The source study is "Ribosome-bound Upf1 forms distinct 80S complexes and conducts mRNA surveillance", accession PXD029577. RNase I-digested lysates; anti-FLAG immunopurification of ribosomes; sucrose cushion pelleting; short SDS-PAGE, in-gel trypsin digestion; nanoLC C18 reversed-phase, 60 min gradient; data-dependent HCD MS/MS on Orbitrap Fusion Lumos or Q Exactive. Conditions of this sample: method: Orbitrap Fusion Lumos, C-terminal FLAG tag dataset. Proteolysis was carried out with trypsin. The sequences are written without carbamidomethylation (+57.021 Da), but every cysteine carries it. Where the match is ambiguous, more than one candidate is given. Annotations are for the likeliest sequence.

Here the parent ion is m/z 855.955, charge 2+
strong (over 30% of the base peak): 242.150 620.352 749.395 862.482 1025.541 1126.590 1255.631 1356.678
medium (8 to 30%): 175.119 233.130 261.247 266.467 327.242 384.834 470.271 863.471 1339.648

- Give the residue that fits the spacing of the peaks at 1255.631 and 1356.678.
  Delta = 101.047; match: threonine (T) (residue mass 101.048).

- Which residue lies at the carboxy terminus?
  Arginine, R.

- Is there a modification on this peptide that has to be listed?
  The answer is no.

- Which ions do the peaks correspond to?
  175.119 y1 | 620.352 y5 | 749.395 y6 | 862.482 y7 | 1025.541 y8 | 1126.590 y9 | 1255.631 y10 | 1356.678 y11 | 242.150 b3 | 1339.648 y11-NH3

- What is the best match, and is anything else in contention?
  AGLLTETYLEAQFVR
Conf.: very strong
Close rivals: none in contention

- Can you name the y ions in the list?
  y1, y5, y6, y7, y8, y9, y10 and y11.

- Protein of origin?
  DNA replication licensing factor MCM7 (MCM7, P38132), residues 368 to 382.

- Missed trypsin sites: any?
  No missed cleavages.

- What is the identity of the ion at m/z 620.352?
  The peak at m/z 620.352 comes from y5, that is, the last 5 residues (AQFVR), charge 1+.